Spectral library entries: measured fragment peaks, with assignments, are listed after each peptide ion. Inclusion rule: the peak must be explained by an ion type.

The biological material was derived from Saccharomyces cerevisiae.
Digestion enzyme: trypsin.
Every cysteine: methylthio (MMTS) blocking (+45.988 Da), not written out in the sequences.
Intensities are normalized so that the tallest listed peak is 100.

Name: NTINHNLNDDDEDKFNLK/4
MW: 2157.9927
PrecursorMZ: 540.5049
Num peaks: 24
102.055 12 imm(E)
110.072 24 imm(H)
120.081 26 imm(F)
129.103 100 y1-18
130.087 18 y1-17
147.113 36 y1
188.104 11 a2
198.088 12 b2-18
216.100 9 b2
260.199 11 y2
374.241 13 y3
438.237 9 y7-18^2
504.760 8 y8^2
521.309 16 y4
562.270 15 y9^2
572.933 10 y14^3
610.957 9 y15^3
619.786 18 y10^2
648.640 8 y16^3
648.975 11 y16^3 isotope
676.798 21 y11^2
677.310 14 b6-17
764.429 15 y6
790.374 8 y13^2
Confidence: 99%